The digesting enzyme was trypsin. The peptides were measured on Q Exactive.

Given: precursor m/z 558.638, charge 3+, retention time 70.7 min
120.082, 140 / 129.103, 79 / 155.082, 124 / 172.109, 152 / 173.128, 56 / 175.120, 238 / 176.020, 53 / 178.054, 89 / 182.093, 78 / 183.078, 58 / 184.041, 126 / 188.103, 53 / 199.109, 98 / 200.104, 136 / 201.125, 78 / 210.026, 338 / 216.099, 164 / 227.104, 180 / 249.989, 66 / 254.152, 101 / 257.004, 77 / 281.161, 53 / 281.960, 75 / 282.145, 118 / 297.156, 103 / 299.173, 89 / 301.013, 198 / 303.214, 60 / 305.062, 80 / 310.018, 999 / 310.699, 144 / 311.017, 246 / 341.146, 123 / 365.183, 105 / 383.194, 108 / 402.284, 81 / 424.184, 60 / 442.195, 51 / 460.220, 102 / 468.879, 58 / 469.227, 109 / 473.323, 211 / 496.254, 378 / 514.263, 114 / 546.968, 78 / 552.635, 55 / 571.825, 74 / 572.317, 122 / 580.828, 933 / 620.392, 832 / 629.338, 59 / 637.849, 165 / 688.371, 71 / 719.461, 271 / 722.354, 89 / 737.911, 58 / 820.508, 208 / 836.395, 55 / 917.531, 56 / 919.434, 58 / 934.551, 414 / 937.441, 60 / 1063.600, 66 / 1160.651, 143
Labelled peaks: 580.828 [y10^2]; 620.392 [y5]; 934.551 [y8]; 496.254 [b5-H2O]; 719.461 [y6]; 175.120 [y1]; 473.323 [y4]; 820.508 [y7]; 227.104 [int PE]; 637.849 [y11^2]; 216.099 [int TN]; 172.109 [a2]; 310.699 [y5^2]; 1160.651 [y10]; 120.082 [immonium F]; 200.104 [b2]; 341.146 [int NPE]; 572.317 [y10-NH3^2]; 282.145 [b3-NH3]; 514.263 [b5]; 383.194 [b4-NH3]; 199.109 [int PE-CO]; 299.173 [b3]; 722.354 [b7-H2O]; 402.284 [y3]; 201.125 [int VT]; 182.093 [b2-H2O]; 571.825 [y10-H2O^2]; 688.371 [y12^2]; 1063.600 [y9]; 303.214 [y2]; 937.441 [b9-H2O]; 629.338 [y11-NH3^2]; 737.911 [y13^2]; 183.078 [b2-NH3]; 917.531 [y8-NH3]; 173.128 [int VT-CO]; 552.635 [precursor-H2O^3]; 836.395 [b8-H2O]; 188.103 [int TN-CO]; 281.161 [b3-H2O]; 442.195 [int TNPE]
Top candidate: QAVTNPENTVFAVKR
Confidence: near certain, 99%
Modified residues: none
Elemental formula: C73H120N22O23
Calculated mass: 1672.8897 Da
Intensity explained: 67%
Precursor neutral mass: 1672.892 Da
Order not fixed by the main ion series: Q1-A2